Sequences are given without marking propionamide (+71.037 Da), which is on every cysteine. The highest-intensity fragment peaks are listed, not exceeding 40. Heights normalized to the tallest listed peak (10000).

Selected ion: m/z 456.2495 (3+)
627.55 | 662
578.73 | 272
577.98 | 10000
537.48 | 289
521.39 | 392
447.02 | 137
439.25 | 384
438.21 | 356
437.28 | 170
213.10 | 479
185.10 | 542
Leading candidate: LVLEFADKFER
Estimated probability: 90%
Molecular formula: C64H99N15O18
Calculated monoisotopic mass: 1365.7293 Da
Mass error: -1.9 ppm
Share of listed intensity explained: 88%
Stretches of unproven order: E4-R11
Matched peaks:
185.10: a_2
213.10: b_2
521.39: y_8²⁺
577.98: y_9²⁺
627.55: y_10²⁺

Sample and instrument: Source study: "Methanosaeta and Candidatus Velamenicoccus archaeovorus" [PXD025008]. Experimental condition: run type: fraction series; organism: Methanosaeta and Candidatus Velamenicoccus archaeovorus (enrichment culture); material: cells; medium: methanogenic medium with limonene as carbon source; fraction: gel slice 02. Digestion: trypsin. Spectra were acquired by CID fragmentation; the instrument was LTQ Orbitrap Velos. Fragment tolerance: 0.5 m/z.